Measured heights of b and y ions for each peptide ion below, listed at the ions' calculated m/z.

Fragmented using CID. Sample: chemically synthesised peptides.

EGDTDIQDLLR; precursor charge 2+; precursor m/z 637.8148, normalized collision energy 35
175.119	1	y1
187.071	1	b2
288.203	32	y2
302.098	2	b3
379.232	1	y6²⁺
401.287	29	y3
403.146	4	b4
436.745	1	y7²⁺
487.269	4	y8²⁺
516.314	77	y4
518.173	9	b5
544.783	3	y9²⁺
573.293	2	y10²⁺
631.257	2	b6
644.373	100	y5
757.457	60	y6
759.316	8	b7
872.484	40	y7
874.342	5	b8
973.531	13	y8
987.427	5	b9
1088.558	4	y9
1100.511	7	b10
1145.580	1	y10

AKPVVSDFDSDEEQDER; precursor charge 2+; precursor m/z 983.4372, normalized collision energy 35
297.192	1	b3
304.162	6	y2
396.261	1	b4
419.188	2	y3
480.245	1	b9²⁺
495.329	3	b5
504.199	1	y8²⁺
547.247	3	y4
561.713	1	y9²⁺
581.275	1	b11²⁺
582.361	2	b6
635.247	1	y10²⁺
676.290	6	y5
692.760	1	y11²⁺
697.388	6	b7
710.317	1	b13²⁺
736.276	1	y12²⁺
774.347	1	b14²⁺
785.811	5	y13²⁺
805.332	12	y6
835.345	1	y14²⁺
844.456	4	b8
883.871	100	y15²⁺
896.381	1	b16²⁺
920.359	10	y7
947.919	4	y16²⁺
959.483	11	b9
1007.391	22	y8
1046.515	1	b10
1122.418	14	y9
1161.542	7	b11
1269.487	22	y10
1290.585	3	b12
1384.514	12	y11
1419.627	3	b13
1471.546	36	y12
1547.686	1	b14
1570.614	15	y13
1662.713	11	b15
1669.682	2	y14
1766.735	13	y15
1791.755	1	b16

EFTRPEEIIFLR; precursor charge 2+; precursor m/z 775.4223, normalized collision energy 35
277.118	1	b2
288.203	4	y2
378.166	1	b3
380.685	1	b6²⁺
435.271	7	y3
445.206	1	b7²⁺
460.266	2	y7²⁺
501.748	5	b8²⁺
508.792	6	y8²⁺
534.267	18	b4
548.355	10	y4
558.290	6	b9²⁺
586.843	1	y9²⁺
631.320	6	b5
631.824	6	b10²⁺
637.367	5	y10²⁺
661.440	29	y5
688.366	3	b11²⁺
710.901	92	y11²⁺
760.362	29	b6
790.482	23	y6
889.405	19	b7
919.525	5	y7
1002.489	13	b8
1016.578	100	y8
1115.573	20	b9
1172.679	1	y9
1262.642	14	b10
1273.726	1	y10
1375.726	19	b11
1420.795	1	y11

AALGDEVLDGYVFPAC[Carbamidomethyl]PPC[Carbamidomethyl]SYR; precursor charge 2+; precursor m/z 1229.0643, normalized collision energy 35
425.214	1	y3
557.257	1	b6
585.245	1	y4
656.325	2	b7
677.308	1	y11²⁺
682.298	2	y5
769.409	3	b8
779.350	60	y6
787.350	1	y13²⁺
844.863	1	y14²⁺
884.436	4	b9
901.405	2	y15²⁺
939.381	15	y7
941.457	4	b10
1010.418	3	y8
1015.461	2	y17²⁺
1072.974	1	y18²⁺
1101.485	2	y19²⁺
1104.521	13	b11
1107.471	100	y9
1193.546	2	y21²⁺
1203.589	34	b12
1254.539	58	y10
1350.658	39	b13
1353.608	16	y11
1447.710	1	b14
1516.671	5	y12
1518.747	6	b15
1573.693	10	y13
1678.778	20	b16
1688.720	6	y14
1775.831	1	b17
1801.804	4	y15
1872.884	1	b18
1900.872	1	y16

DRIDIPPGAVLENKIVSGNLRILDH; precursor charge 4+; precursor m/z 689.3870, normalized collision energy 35
256.157	1	y6³⁺
271.104	5	y2
272.135	2	b2
294.171	1	y7³⁺
307.169	1	b5²⁺
313.179	1	y8³⁺
327.190	1	y5²⁺
342.189	2	y9³⁺
355.695	7	b6²⁺
375.212	1	y10³⁺
383.732	1	y6²⁺
384.188	2	y3
385.219	5	b3
404.222	1	b7²⁺
412.907	1	y11³⁺
432.732	7	b8²⁺
455.605	2	y12³⁺
468.251	17	b9²⁺
469.264	15	y8²⁺
493.619	7	y13³⁺
497.272	2	y4
500.246	36	b4
512.780	11	y9²⁺
517.785	11	b10²⁺
536.634	3	y14³⁺
544.642	1	b15³⁺
562.315	12	y10²⁺
574.327	11	b11²⁺
574.328	11	y15³⁺
577.665	1	b16³⁺
607.351	5	y16³⁺
613.330	75	b5
618.857	15	y11²⁺
625.683	2	b18³⁺
638.848	2	b12²⁺
653.373	6	y5
663.697	3	b19³⁺
682.388	1	y19³⁺
682.904	1	y12²⁺
701.392	1	b20³⁺
710.383	4	b6
739.926	24	y13²⁺
752.434	13	y21³⁺
753.425	6	b21³⁺
759.917	2	b14²⁺
766.457	2	y6
790.776	3	y22³⁺
791.120	3	b22³⁺
804.447	28	y14²⁺
807.436	4	b7
816.459	14	b15²⁺
828.815	19	b23³⁺
860.989	49	y15²⁺
864.457	10	b8
865.994	8	b16²⁺
867.157	100	b24³⁺
880.500	3	y7
880.505	3	y24³⁺
909.510	3	b17²⁺
910.523	15	y16²⁺
935.495	34	b9
937.521	14	y8
946.042	14	y17²⁺
974.552	15	y18²⁺
995.042	8	b19²⁺
1023.079	42	y19²⁺
1024.553	29	y9
1034.563	23	b10
1051.584	2	b20²⁺
1071.605	1	y20²⁺
1123.622	10	y10
1128.147	1	y21²⁺
1129.634	1	b21²⁺
1147.647	5	b11
1185.661	1	y22²⁺
1186.176	1	b22²⁺
1236.706	3	y11
1242.203	1	y23²⁺
1242.719	1	b23²⁺
1276.690	5	b12
1364.801	1	y12
1390.733	2	b13
1478.844	1	y13
1518.828	1	b14
1607.886	1	y14
1891.076	1	y17